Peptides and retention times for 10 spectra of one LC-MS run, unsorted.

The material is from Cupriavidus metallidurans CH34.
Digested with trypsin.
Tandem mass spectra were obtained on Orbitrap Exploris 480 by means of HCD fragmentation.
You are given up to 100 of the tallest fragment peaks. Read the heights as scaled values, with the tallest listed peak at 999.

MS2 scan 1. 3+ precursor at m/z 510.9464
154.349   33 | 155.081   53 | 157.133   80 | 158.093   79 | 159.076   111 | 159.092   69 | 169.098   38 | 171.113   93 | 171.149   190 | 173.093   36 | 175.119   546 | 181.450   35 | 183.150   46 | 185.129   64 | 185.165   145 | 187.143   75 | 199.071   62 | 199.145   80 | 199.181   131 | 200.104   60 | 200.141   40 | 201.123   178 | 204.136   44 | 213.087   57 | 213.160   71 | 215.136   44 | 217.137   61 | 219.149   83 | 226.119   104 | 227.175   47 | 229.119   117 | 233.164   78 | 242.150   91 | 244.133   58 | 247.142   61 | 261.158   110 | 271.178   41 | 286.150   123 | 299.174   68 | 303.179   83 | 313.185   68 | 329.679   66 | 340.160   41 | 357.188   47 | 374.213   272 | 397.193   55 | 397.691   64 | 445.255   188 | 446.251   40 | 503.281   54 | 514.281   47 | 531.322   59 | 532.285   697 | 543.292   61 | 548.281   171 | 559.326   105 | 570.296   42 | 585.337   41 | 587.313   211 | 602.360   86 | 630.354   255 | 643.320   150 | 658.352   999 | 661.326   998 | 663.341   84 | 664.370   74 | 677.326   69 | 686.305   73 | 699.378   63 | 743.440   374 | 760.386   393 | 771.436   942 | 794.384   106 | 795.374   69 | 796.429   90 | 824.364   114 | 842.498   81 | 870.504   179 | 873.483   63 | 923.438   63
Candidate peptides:
  SRETLALVESAAQR (confidence 0.99)
Annotated peaks: 157.133 (internal LA-CO) | 158.093 (y1-NH3) | 159.076 (internal SA) | 175.119 (y1) | 185.129 (internal LA) | 185.165 (internal LV-CO) | 200.104 (internal AQ) | 201.123 (internal VE-CO) | 213.160 (internal LV) | 229.119 (internal VE) | 286.150 (y2-NH3) | 303.179 (y2) | 329.679 (b6²⁺) | 357.188 (y3-NH3) | 374.213 (y3) | 445.255 (y4) | 532.285 (y5) | 570.296 (b5-NH3) | 587.313 (b5) | 630.354 (a6) | 643.320 (y6-H2O) | 658.352 (b6) | 661.326 (y6) | 743.440 (a7) | 760.386 (y7) | 771.436 (b7) | 870.504 (b8) | 873.483 (y8)
Eluted at 58.1 min

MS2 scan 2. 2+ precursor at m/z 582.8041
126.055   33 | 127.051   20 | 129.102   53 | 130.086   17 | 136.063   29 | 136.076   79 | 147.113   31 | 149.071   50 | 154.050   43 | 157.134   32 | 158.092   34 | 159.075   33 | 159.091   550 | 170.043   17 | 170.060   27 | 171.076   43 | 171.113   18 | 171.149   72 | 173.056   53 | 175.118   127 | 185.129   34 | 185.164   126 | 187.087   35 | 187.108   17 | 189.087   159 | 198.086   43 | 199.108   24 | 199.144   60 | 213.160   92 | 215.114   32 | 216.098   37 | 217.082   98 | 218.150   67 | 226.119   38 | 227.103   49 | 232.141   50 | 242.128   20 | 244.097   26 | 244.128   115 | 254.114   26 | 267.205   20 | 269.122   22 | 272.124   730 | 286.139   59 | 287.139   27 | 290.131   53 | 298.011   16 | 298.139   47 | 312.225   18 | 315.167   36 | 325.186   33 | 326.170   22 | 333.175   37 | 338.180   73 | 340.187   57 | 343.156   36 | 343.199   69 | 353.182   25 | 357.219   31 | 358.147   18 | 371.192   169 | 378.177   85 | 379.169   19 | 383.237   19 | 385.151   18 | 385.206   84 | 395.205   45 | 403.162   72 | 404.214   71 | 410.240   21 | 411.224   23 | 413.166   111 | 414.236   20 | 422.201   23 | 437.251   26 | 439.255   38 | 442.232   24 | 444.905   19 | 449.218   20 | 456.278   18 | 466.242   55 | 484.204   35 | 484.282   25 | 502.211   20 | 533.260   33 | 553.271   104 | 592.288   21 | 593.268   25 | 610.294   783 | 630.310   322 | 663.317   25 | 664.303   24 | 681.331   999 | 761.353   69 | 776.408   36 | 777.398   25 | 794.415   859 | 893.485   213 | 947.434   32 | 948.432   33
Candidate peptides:
  GDVVLAGSAYGR (confidence 0.99)
Annotated peaks: 136.076 (Imm-Y) | 157.134 (internal LA-CO) | 158.092 (y1-NH3) | 159.075 (internal SA) | 171.149 (internal VV-CO) | 173.056 (b2) | 175.118 (y1) | 185.129 (internal LA) | 185.164 (internal VL-CO) | 198.086 (internal AGS-H2O) | 199.144 (internal VV) | 213.160 (internal VL) | 215.114 (y2-NH3) | 216.098 (internal AGS) | 232.141 (y2) | 244.128 (a3) | 254.114 (b3-H2O) | 272.124 (b3) | 343.199 (a4) | 353.182 (b4-H2O) | 371.192 (b4) | 378.177 (y3-NH3) | 395.205 (y3) | 449.218 (y4-NH3) | 466.242 (y4) | 553.271 (y5) | 592.288 (y6-H2O) | 593.268 (y6-NH3) | 610.294 (y6) | 663.317 (y7-H2O) | 664.303 (y7-NH3) | 681.331 (y7) | 776.408 (y8-H2O) | 794.415 (y8) | 893.485 (y9)
Apparently also in the isolation window: SEWMPEADAK (2+), giving 147.113 (y1) | 217.082 (b2) | 218.150 (y2) | 333.175 (y3) | 403.162 (b3) | 404.214 (y4) | 533.260 (y5) | 630.310 (y6) | 761.353 (y7) | 947.434 (y8)
Eluted at 47.9 min

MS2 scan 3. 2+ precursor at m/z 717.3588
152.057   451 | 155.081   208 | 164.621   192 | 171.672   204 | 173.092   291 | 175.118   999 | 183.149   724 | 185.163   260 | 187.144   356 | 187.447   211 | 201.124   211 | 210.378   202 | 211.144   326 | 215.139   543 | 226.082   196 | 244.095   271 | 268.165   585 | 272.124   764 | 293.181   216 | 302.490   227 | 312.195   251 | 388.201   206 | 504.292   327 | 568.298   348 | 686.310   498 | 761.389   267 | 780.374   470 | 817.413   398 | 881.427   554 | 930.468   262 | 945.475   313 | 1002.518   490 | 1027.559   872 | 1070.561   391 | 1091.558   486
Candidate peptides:
  VGDAPITPDFVM(ox)R (confidence 0.99)
Annotated peaks: 175.118 (y1) | 244.095 (internal GDA) | 272.124 (b3) | 312.195 (internal PIT) | 504.292 (y4-CH4SO) | 568.298 (y4) | 780.374 (y6) | 881.427 (y7) | 1027.559 (y9-CH4SO) | 1091.558 (y9)
Eluted at 76.8 min

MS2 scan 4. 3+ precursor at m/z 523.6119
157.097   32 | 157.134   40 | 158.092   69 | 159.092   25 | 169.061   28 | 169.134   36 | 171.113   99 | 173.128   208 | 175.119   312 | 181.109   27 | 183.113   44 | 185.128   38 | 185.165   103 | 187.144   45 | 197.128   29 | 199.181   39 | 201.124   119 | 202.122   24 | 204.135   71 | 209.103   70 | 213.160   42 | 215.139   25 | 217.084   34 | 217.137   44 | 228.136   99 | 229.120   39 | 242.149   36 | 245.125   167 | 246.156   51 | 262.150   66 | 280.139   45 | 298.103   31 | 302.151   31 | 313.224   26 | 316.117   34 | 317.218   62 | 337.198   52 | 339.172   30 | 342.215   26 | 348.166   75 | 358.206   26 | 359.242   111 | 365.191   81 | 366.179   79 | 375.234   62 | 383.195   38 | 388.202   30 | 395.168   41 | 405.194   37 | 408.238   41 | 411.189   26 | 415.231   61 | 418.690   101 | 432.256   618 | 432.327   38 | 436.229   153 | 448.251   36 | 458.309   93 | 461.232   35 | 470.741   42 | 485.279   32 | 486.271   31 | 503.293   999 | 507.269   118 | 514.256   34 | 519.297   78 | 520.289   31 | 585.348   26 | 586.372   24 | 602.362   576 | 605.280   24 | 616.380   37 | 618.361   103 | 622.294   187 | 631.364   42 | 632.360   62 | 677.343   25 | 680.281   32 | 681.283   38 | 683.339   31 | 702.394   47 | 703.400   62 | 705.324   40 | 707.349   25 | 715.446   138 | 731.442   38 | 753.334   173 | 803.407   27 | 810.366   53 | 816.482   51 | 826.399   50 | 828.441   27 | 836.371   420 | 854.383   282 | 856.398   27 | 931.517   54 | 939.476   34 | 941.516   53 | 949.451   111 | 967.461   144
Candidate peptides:
  GVAHAADMTLVAGLSR (confidence 0.99)
Annotated peaks: 157.097 (b2) | 158.092 (y1-NH3) | 171.113 (internal VA) | 173.128 (internal LS-CO) | 175.119 (y1) | 181.109 (internal AH-CO) | 183.113 (internal LS-H2O) | 185.165 (internal LV-CO) | 187.144 (internal TL-CO) | 197.128 (internal TL-H2O) | 201.124 (internal LS) | 209.103 (internal AH) | 213.160 (internal LV) | 215.139 (internal TL) | 228.136 (b3) | 242.149 (internal AGL) | 245.125 (y2-NH3) | 262.150 (y2) | 280.139 (internal AHA) | 337.198 (a4) | 358.206 (y3-NH3) | 365.191 (b4) | 375.234 (y3) | 395.168 (internal HAAD) | 408.238 (a5) | 415.231 (y4-NH3) | 418.690 (b9-H2O²⁺) | 432.256 (y4) | 436.229 (b5) | 485.279 (y5-H2O) | 486.271 (y5-NH3) | 503.293 (y5) | 507.269 (b6) | 602.362 (y6) | 622.294 (b7) | 715.446 (y7) | 753.334 (b8) | 836.371 (b9-H2O) | 854.383 (b9) | 939.476 (a10) | 949.451 (b10-H2O) | 967.461 (b10)
Eluted at 74.8 min

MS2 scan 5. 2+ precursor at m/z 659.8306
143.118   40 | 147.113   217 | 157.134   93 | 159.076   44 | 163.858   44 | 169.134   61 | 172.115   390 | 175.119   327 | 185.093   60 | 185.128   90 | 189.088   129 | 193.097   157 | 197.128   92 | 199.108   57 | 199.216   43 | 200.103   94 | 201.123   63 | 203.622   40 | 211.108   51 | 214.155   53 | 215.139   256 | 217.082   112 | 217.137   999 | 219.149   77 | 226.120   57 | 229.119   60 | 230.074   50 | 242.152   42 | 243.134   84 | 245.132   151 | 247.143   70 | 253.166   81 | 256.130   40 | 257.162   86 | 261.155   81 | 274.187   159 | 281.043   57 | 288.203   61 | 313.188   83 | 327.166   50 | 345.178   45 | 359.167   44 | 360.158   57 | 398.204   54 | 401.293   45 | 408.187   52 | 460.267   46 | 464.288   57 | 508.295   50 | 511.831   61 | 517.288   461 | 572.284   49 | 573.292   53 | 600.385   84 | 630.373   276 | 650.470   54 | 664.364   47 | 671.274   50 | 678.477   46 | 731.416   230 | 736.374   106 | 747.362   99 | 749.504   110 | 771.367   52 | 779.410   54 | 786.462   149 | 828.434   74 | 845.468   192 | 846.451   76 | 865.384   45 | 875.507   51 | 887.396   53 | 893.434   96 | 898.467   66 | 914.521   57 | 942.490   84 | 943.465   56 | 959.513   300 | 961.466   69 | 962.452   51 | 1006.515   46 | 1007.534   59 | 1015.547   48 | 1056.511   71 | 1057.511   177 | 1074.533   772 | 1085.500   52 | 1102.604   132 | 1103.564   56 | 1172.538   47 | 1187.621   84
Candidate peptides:
  MLDNNTIGWVR (confidence 0.99)
Annotated peaks: 175.119 (y1) | 197.128 (internal TI-H2O) | 201.123 (internal LD-CO) | 215.139 (internal TI) | 217.137 (a2) | 229.119 (internal LD) | 245.132 (b2) | 257.162 (y2-NH3) | 274.187 (y2) | 360.158 (b3) | 460.267 (y3) | 517.288 (y4) | 630.373 (y5) | 731.416 (y6) | 828.434 (y7-NH3) | 845.468 (y7) | 959.513 (y8) | 1057.511 (y9-NH3) | 1074.533 (y9) | 1187.621 (y10)
Apparently also in the isolation window: SESTQWQAILR (2+), giving 217.082 (b2) | 288.203 (y2) | 600.385 (y5) | 786.462 (y6) | 914.521 (y7) | 1102.604 (y9)
Eluted at 80.8 min

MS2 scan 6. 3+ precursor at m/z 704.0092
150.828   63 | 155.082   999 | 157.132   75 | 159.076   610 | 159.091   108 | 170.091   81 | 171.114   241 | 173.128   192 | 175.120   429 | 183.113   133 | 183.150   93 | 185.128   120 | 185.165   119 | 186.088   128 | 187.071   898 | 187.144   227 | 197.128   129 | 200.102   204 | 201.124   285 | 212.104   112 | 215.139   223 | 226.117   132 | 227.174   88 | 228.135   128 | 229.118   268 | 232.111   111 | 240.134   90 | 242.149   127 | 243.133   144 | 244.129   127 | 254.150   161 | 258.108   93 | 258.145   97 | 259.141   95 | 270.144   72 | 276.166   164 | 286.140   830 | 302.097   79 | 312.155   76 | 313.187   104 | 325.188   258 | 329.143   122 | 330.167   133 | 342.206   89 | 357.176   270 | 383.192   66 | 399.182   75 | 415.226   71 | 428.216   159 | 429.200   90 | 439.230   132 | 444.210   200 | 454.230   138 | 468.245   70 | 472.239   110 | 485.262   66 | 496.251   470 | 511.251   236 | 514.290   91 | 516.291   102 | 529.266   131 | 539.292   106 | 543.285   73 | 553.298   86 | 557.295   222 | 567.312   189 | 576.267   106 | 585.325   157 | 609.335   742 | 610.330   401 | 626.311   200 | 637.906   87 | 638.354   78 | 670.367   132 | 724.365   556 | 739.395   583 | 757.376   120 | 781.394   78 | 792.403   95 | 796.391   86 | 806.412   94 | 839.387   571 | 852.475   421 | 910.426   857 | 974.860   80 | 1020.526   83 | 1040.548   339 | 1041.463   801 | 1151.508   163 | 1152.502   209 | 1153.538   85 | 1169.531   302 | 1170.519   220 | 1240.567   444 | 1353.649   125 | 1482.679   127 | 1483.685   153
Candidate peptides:
  DAVAATVELAQMADDLGYTR (confidence 0.99)
Annotated peaks: 157.132 (internal LA-CO) | 159.076 (a2) | 171.114 (internal AV) | 173.128 (internal TV-CO) | 175.120 (y1) | 183.113 (internal TV-H2O) | 185.128 (internal LA) | 187.071 (b2) | 200.102 (internal AQ) | 201.124 (internal TV) | 215.139 (internal EL-CO) | 226.117 (internal AAT-H2O) | 229.118 (internal VE) | 242.149 (internal AVA) | 243.133 (internal EL) | 244.129 (internal AAT) | 258.145 (a3) | 259.141 (y2-NH3) | 276.166 (y2) | 286.140 (b3) | 302.097 (internal ADD) | 312.155 (internal TVE-H2O) | 313.187 (internal LAQ) | 330.167 (internal TVE) | 357.176 (b4) | 428.216 (b5) | 439.230 (y3) | 496.251 (y4) | 511.251 (b6-H2O) | 529.266 (b6) | 576.267 (y10-H2O²⁺) | 609.335 (y5) | 724.365 (y6) | 757.376 (b8) | 839.387 (y7) | 910.426 (y8) | 1041.463 (y9) | 1151.508 (y10-H2O) | 1152.502 (y10-NH3) | 1169.531 (y10) | 1240.567 (y11) | 1353.649 (y12) | 1482.679 (y13) | 1483.685 (b15-H2O)
Eluted at 141.9 min

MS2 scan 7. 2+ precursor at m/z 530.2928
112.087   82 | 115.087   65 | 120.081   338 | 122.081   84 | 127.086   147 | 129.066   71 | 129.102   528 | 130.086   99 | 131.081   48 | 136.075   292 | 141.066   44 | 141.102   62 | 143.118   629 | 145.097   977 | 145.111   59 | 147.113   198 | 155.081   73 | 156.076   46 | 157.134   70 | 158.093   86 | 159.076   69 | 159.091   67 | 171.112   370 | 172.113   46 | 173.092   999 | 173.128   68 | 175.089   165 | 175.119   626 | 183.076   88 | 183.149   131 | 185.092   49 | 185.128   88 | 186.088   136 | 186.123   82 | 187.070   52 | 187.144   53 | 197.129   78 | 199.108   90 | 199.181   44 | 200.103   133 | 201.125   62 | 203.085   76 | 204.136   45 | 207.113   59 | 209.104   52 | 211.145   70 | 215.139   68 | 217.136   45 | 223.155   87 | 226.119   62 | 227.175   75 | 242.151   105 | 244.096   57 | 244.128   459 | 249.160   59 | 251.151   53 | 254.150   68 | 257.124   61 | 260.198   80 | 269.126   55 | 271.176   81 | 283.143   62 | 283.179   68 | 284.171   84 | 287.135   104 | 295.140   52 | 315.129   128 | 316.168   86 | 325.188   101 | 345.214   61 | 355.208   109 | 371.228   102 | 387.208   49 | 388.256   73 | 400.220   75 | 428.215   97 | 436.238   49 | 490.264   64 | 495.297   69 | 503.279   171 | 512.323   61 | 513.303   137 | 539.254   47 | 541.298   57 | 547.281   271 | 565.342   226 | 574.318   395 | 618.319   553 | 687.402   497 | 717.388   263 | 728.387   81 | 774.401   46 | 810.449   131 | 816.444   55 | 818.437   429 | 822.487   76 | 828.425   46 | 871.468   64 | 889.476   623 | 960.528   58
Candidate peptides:
  GIATVAGSLDR (confidence 0.99)
Annotated peaks: 112.087 (Imm-R-NH3) | 143.118 (a2) | 158.093 (y1-NH3) | 171.112 (b2) | 175.119 (y1) | 242.151 (b3) | 325.188 (b4-H2O) | 436.238 (y9-H2O²⁺) | 490.264 (y4) | 495.297 (b6-H2O) | 513.303 (b6) | 547.281 (y5) | 618.319 (y6) | 717.388 (y7) | 818.437 (y8) | 871.468 (y9-H2O) | 889.476 (y9)
Apparently also in the isolation window: TAAMLADQLK (2+), giving 147.113 (y1) | 173.092 (b2) | 244.128 (b3) | 260.198 (y2) | 388.256 (y3) | 503.279 (y4) | 574.318 (y5) | 687.402 (y6)
Eluted at 53.4 min

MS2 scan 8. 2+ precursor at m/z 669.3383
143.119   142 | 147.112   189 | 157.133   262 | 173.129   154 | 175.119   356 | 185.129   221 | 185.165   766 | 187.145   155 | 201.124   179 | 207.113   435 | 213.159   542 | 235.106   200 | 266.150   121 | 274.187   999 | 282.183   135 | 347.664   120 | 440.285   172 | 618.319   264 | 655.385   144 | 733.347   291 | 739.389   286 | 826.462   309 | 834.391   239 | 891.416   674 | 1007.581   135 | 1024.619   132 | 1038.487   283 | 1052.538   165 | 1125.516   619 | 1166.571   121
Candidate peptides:
  VLSFGTDASADVR (confidence 0.99)
Annotated peaks: 173.129 (internal LS-CO) | 175.119 (y1) | 185.165 (a2) | 201.124 (internal LS) | 207.113 (internal SF-CO) | 213.159 (b2) | 235.106 (internal SF) | 274.187 (y2) | 282.183 (b3-H2O) | 618.319 (y6) | 733.347 (y7) | 834.391 (y8) | 891.416 (y9) | 1038.487 (y10) | 1125.516 (y11)
Eluted at 66.4 min

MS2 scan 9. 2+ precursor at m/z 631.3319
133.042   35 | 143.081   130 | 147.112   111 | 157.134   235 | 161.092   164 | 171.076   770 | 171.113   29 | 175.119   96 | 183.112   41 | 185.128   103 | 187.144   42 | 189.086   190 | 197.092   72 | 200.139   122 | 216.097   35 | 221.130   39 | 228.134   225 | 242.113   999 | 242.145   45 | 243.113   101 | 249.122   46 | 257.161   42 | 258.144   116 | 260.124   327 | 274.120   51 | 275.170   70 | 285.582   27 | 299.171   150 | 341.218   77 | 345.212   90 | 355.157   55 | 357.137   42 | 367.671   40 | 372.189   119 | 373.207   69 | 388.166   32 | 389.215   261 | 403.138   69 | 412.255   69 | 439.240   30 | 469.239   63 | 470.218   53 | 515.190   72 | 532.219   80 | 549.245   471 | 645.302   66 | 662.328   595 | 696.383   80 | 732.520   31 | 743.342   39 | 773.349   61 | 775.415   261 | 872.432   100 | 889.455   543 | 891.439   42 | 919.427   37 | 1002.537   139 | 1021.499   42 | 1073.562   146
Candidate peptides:
  STAINILC(cam)NQK (confidence 0.99)
Annotated peaks: 133.042 (Imm-C(cam)) | 147.112 (y1) | 157.134 (internal AI-CO) | 161.092 (a2) | 171.076 (b2-H2O) | 185.128 (internal AI) | 189.086 (b2) | 200.139 (internal IN-CO) | 228.134 (internal IN) | 242.113 (b3-H2O) | 257.161 (y2-H2O) | 258.144 (y2-NH3) | 260.124 (b3) | 274.120 (internal LC(cam)) | 275.170 (y2) | 299.171 (internal AIN) | 341.218 (internal INI) | 345.212 (a4) | 372.189 (y3-NH3) | 373.207 (b4) | 388.166 (internal LC(cam)N) | 389.215 (y3) | 403.138 (internal C(cam)NQ) | 412.255 (internal AINI) | 469.239 (b5-H2O) | 532.219 (y4-NH3) | 549.245 (y4) | 645.302 (y5-NH3) | 662.328 (y5) | 775.415 (y6) | 872.432 (y7-NH3) | 889.455 (y7) | 1002.537 (y8)
Eluted at 59.0 min

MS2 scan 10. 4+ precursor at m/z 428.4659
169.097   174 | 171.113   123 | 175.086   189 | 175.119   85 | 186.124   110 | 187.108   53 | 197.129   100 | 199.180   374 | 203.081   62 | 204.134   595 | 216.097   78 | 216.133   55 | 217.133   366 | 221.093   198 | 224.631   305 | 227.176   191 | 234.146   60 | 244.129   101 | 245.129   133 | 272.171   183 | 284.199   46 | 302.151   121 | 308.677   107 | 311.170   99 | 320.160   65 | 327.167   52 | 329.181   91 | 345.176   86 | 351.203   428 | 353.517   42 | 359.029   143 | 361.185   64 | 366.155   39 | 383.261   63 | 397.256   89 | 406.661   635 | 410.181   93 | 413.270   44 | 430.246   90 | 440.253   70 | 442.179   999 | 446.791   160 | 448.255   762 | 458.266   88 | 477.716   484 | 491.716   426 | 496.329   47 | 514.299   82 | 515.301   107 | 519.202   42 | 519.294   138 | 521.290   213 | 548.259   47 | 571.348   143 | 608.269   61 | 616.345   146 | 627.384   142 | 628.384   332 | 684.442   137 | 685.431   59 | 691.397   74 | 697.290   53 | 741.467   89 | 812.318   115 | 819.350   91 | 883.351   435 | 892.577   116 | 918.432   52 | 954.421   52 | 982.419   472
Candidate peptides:
  M(ox)QHHFDAVLPAPFGK (confidence 0.99)
Annotated peaks: 169.097 (internal PA) | 171.113 (internal AV) | 186.124 (y2-H2O) | 187.108 (y2-NH3) | 204.134 (y2) | 217.133 (internal PF-CO) | 224.631 (y4²⁺) | 245.129 (internal PF) | 284.199 (internal AVL) | 302.151 (internal PFG) | 308.677 (y6²⁺) | 351.203 (y3) | 406.661 (b6²⁺) | 430.246 (y4-H2O) | 442.179 (b7²⁺) | 448.255 (y4) | 491.716 (b8²⁺) | 519.294 (y5) | 548.259 (b9²⁺) | 616.345 (y6) | 697.290 (b5) | 812.318 (b6) | 819.350 (b7-CH4SO) | 883.351 (b7) | 954.421 (a8) | 982.419 (b8)
Eluted at 75.2 min